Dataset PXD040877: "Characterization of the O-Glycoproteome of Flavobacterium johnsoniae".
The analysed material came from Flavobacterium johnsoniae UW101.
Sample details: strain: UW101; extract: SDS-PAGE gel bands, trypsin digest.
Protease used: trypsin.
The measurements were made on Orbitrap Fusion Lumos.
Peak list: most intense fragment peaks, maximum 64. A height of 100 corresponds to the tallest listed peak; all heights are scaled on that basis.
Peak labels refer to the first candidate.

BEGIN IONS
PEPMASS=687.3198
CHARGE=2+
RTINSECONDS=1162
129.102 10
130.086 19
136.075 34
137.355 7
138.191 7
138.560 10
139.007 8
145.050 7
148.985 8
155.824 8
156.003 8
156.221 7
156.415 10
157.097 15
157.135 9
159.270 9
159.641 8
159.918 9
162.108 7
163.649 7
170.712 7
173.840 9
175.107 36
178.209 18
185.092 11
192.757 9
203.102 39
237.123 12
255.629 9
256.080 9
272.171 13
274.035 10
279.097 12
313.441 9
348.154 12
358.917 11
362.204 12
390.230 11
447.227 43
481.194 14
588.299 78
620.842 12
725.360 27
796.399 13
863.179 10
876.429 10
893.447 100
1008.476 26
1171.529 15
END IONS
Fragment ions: 893.447 y8, 588.299 y5, 447.227 y8^2, 203.102 b2, 175.107 a2, 136.075 immonium Y, 725.360 y6, 1008.476 y9, 130.086 y1-NH3, 1171.529 y10, 481.194 b4, 796.399 y7, 279.097 internal YD, 362.204 y3, 348.154 b3-H2O, 185.092 b2-H2O, 129.102 y1-H2O, 876.429 y8-NH3
Hits: {"TTYDPAHPENTK": "very high, 99%"}
Elemental formula: C59H88N16O22
Error: -0.6 ppm
Bond coverage: 7 of 11
Taxon: Flavobacterium johnsoniae
Precursor neutral mass: 1372.625 Da
Order taken from the database: P8-E9, N10-K12